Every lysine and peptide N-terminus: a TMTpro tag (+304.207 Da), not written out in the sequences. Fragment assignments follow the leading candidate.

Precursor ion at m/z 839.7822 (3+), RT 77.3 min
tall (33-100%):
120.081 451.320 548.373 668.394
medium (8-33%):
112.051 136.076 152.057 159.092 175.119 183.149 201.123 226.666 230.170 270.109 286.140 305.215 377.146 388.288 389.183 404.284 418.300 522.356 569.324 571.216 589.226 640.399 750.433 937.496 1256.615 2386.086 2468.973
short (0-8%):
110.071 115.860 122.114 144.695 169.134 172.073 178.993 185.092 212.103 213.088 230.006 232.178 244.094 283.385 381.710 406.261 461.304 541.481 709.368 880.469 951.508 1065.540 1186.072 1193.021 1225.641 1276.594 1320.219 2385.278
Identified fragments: 451.320 (y1), 548.373 (y2), 750.433 (y4), 406.261 (b1), 569.324 (b2), 668.394 (b3), 880.469 (b5), 937.496 (b6), 1256.615 (b9), 640.399 (a3), 185.092 (int. PD-CO), 201.123 (int. LS), 213.088 (int. PD), 270.109 (int. PDG), 286.140 (int. GDI), 377.146 (int. DGFG), 589.226 (int. PDGFGD), 120.081 (F immonium), 136.076 (Y immonium), 305.215 (cleaved tag)
Candidates, best first: {"TYVPDGFGDIVDALSDPK": "confident, 99%"}
Molecular formula: C102[13C]14H179N21[15N]4O36
Theoretical neutral mass: 2516.3296 Da
Share of listed intensity explained: 62%
Protein match: 1-phosphatidylinositol 4,5-bisphosphate phosphodiesterase beta-4 (PLCB4, Q15147)
Position in protein: 822-839
Measured neutral mass: 2516.325 Da

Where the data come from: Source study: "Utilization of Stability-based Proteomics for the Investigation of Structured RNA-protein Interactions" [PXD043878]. Derived from Homo sapiens. Conditions of this sample: strain: LNCaP; material: nuclear lysate. The digesting enzyme was trypsin. The measurements used Orbitrap Exploris 480 as the mass spectrometer and HCD for fragmentation.